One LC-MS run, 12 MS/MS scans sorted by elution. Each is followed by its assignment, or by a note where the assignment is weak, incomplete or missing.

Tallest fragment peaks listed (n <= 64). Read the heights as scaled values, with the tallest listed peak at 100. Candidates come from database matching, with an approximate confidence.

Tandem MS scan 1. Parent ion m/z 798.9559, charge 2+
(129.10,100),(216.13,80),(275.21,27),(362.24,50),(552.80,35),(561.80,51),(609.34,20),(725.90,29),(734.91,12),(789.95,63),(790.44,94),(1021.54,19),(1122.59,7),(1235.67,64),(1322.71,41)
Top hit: LHGRDEVTLTLSKK
Estimated probability: 0.90
Precursor error: -1.4 ppm; Backbone bonds with an ion: 5 of 13; Species: Pseudomonas putida
Fragment annotation: y1-H2O = 129.10, prec-NH3^2 = 790.44, internal SK = 216.13, b11 = 1235.67, prec-H2O^2 = 789.95, b10^2 = 561.80, y3 = 362.24, b12 = 1322.71, b10-H2O^2 = 552.80, b13^2 = 725.90, y2 = 275.21, b11-H2O^2 = 609.34, b9 = 1021.54, b10 = 1122.59

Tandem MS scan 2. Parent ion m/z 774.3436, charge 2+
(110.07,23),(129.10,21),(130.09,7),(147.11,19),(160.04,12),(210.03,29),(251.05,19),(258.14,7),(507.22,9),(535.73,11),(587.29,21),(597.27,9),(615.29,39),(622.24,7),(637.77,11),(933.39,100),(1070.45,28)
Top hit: SSVGFHPVDDC(cam)AEK
Estimated probability: 0.90
Precursor error: +0.3 ppm; Backbone bonds with an ion: 6 of 13; Species: Pseudomonas putida
Fragment annotation: y8 = 933.39, b6 = 615.29, y9 = 1070.45, H immonium = 110.07, y1-H2O = 129.10, a6 = 587.29, y1 = 147.11, y9^2 = 535.73, y11^2 = 637.77, y4 = 507.22, b6-H2O = 597.27, y2-H2O = 258.14, y1-NH3 = 130.09, y5 = 622.24

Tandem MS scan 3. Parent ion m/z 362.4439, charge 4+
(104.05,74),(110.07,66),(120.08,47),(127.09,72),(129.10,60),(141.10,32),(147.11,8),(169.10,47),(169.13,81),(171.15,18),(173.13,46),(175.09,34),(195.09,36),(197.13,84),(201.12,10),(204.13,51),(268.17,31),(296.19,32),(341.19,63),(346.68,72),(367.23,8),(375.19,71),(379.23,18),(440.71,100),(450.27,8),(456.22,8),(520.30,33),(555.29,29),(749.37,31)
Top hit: APVVTVMGHVDHGK
Estimated probability: 0.99
Precursor error: +1.1 ppm; Backbone bonds with an ion: 11 of 13; Species: Pseudomonas putida
Fragment annotation: y8^2 = 440.71, internal PV = 197.13, internal PV-CO = 169.13, M immonium = 104.05, y6^2 = 346.68, y7^2 = 375.19, H immonium = 110.07, y3 = 341.19, y1-H2O = 129.10, y2 = 204.13, b2 = 169.10, internal VT-CO = 173.13, internal GH = 195.09, a2 = 141.10, internal PVV = 296.19, y7 = 749.37, b3 = 268.17, y5 = 555.29, internal VT = 201.12, y1 = 147.11, b5-H2O = 450.27, b4 = 367.23, y4 = 456.22

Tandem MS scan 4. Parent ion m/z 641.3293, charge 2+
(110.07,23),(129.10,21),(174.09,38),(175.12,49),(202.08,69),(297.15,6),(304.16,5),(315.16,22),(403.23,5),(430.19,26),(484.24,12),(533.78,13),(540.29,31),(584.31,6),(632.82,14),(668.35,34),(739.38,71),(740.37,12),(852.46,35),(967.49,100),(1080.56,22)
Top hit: NSLDLAQHVER
Estimated probability: 0.99
Precursor error: -2.5 ppm; Backbone bonds with an ion: 10 of 10; Species: Pseudomonas putida
Fragment annotation: y8 = 967.49, y6 = 739.38, b2 = 202.08, y1 = 175.12, a2 = 174.09, y7 = 852.46, y5 = 668.35, y4 = 540.29, b4 = 430.19, H immonium = 110.07, y9 = 1080.56, b3 = 315.16, prec-NH3^2 = 632.82, y8^2 = 484.24, y10^2 = 584.31, b3-H2O = 297.15, y3 = 403.23, y2 = 304.16

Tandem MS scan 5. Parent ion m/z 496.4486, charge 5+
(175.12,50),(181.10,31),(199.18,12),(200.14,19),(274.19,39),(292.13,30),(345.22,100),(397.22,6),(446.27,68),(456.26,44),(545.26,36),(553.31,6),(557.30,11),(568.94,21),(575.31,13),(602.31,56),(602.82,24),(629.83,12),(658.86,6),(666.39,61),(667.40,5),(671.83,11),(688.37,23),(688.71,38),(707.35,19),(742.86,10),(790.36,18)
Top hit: YQADLKRPDFFHDAAQETAVR
Estimated probability: 0.90
Precursor error: -0.9 ppm; Backbone bonds with an ion: 8 of 20; Species: Pseudomonas putida
Fragment annotation: y3 = 345.22, y4 = 446.27, y1 = 175.12, y2 = 274.19, b13^3 = 545.26, b2 = 292.13, b14^3 = 568.94, y5 = 575.31, y5-H2O = 557.30

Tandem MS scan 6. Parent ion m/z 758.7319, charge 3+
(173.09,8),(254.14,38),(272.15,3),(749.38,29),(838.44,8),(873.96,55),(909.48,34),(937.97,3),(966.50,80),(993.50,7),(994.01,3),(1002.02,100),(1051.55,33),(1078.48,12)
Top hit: ATVANAANLAAFEERRAELEK
Estimated probability: 0.90
Precursor error: -1.1 ppm; Backbone bonds with an ion: 6 of 20; Species: Pseudomonas putida
Fragment annotation: y18^2 = 1002.02, y17^2 = 966.50, y15^2 = 873.96, y16^2 = 909.48, y19^2 = 1051.55, y14^2 = 838.44, y18-NH3^2 = 993.50

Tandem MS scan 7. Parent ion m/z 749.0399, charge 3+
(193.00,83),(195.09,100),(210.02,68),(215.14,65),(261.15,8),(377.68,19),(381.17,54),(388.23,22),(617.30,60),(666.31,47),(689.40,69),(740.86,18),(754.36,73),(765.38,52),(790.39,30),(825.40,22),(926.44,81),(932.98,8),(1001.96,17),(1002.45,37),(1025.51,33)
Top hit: HGWWVVAQQQVTAHGGDVNR
Estimated probability: 0.99
Precursor error: +1.9 ppm; Backbone bonds with an ion: 10 of 19; Species: Pseudomonas putida
Fragment annotation: b2 = 195.09, y9 = 926.44, y7 = 754.36, y6 = 617.30, b3 = 381.17, b6 = 765.38, b5 = 666.31, y10 = 1025.51, y15^2 = 790.39, y8 = 825.40, y3 = 388.23, y7^2 = 377.68, y14^2 = 740.86, y17^2 = 932.98

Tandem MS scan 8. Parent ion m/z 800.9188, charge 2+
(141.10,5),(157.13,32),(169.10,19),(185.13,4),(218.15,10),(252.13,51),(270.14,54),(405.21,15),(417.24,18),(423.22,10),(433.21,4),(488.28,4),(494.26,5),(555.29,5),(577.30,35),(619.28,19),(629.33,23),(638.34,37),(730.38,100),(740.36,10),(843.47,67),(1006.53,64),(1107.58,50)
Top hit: (pyro)-QLTPATYIGNAAAQAK
Estimated probability: 0.99
Precursor error: -1.6 ppm; Backbone bonds with an ion: 9 of 15; Species: Pseudomonas putida
Fragment annotation: y8 = 730.38, y9 = 843.47, y10 = 1006.53, internal TPA = 270.14, internal TPA-H2O = 252.13, y11 = 1107.58, y13^2 = 638.34, b6-H2O = 577.30, y13-H2O^2 = 629.33, internal PA = 169.10, y4 = 417.24, b4-H2O = 405.21, b7-H2O = 740.36, b4 = 423.22, y2 = 218.15, b5 = 494.26, internal PA-CO = 141.10, y5 = 488.28

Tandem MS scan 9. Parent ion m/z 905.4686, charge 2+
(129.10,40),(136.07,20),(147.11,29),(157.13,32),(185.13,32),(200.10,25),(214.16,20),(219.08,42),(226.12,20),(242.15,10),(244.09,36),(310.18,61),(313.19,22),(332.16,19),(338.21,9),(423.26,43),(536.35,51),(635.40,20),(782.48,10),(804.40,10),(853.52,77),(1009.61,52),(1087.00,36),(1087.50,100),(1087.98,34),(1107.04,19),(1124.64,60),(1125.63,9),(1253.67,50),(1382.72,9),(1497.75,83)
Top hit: IAQDEEDGVAFVILYK
Estimated probability: 0.99
Precursor error: +1.7 ppm; Backbone bonds with an ion: 13 of 15; Species: Pseudomonas putida
Fragment annotation: y13 = 1497.75, y7 = 853.52, y2 = 310.18, y10 = 1124.64, y9 = 1009.61, y4 = 536.35, y11 = 1253.67, y3 = 423.26, y1-H2O = 129.10, internal QD = 244.09, a2 = 157.13, b2 = 185.13, y1 = 147.11, internal AQ = 200.10, b3 = 313.19, y5 = 635.40, Y immonium = 136.07, y14-H2O^2 = 804.40, y6 = 782.48, y12 = 1382.72

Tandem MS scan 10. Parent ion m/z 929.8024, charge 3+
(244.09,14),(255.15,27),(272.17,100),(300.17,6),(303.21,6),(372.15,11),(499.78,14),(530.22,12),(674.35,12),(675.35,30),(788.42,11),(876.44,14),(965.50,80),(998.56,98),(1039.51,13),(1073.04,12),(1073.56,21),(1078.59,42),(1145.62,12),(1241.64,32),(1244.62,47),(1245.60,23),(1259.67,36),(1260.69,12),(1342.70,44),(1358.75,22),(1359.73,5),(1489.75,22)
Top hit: WIDDINETQNTVVNFPIIADADRK
Estimated probability: 0.65
Next best: WIDDINETQNTVVNFPILADADRK 0.25
The I/L forms fit the peaks equally well.
Fragment annotation (top candidate): a2 = 272.17, y9 = 998.56, y22^2 = 1244.62, y11 = 1259.67, y6 = 675.35, y12 = 1358.75, y9^2 = 499.78, internal NE = 244.09, b4 = 530.22, y10 = 1145.62, y19^2 = 1073.04, y7 = 788.42, b2 = 300.17, y2 = 303.21

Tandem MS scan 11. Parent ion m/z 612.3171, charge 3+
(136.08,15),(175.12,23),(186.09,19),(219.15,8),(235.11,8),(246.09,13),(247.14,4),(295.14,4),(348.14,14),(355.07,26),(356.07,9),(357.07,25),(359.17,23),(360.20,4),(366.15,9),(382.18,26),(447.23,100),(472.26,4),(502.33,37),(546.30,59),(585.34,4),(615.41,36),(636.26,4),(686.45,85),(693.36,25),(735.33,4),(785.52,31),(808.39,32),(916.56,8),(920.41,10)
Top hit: MNLLLLEEADFVSANR
Estimated probability: 0.99
Precursor error: -0.0 ppm; Backbone bonds with an ion: 10 of 15; Species: Pseudomonas putida
Fragment annotation: y4 = 447.23, y5 = 546.30, y7 = 808.39, y6 = 693.36, y1 = 175.12, b3 = 359.17, internal AN = 186.09, b2 = 246.09, internal FV-CO = 219.15, b5 = 585.34, internal FV = 247.14, y3 = 360.20, b4 = 472.26
Another precursor seems to contribute: YGSEQAVGQMVALTLLR (3+, m/z 612.66): y4 = 502.33, y5 = 615.41, b6 = 636.26, y6 = 686.45, b7 = 735.33, y7 = 785.52, y8 = 916.56, b9 = 920.41

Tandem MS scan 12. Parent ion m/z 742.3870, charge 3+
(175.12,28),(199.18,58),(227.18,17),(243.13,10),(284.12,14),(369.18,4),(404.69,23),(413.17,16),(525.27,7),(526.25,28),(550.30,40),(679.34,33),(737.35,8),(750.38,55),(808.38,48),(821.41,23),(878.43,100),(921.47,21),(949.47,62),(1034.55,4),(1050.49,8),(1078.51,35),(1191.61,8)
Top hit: IIPADELGPGALEAGAAEFIDR
Estimated probability: 0.90
Precursor error: +0.7 ppm; Backbone bonds with an ion: 10 of 21; Species: Pseudomonas putida
Fragment annotation: y8 = 878.43, y9 = 949.47, a2 = 199.18, y6 = 750.38, y4 = 550.30, y10 = 1078.51, y5 = 679.34, y1 = 175.12, internal PADEL = 526.25, y7 = 821.41, b2 = 227.18, internal PADE = 413.17, internal PAD = 284.12, internal EL = 243.13, y11 = 1191.61, b11 = 1034.55

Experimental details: Origin (species): Pseudomonas putida KT2440. Sample details: strain: PaW85 (KT2440 isogenic); material: whole cells; genotype: truA deletion; medium: M9 glucose + casamino acids; time: mid-log phase. The digestion used trypsin. The instrument in this experiment was LTQ Orbitrap XL.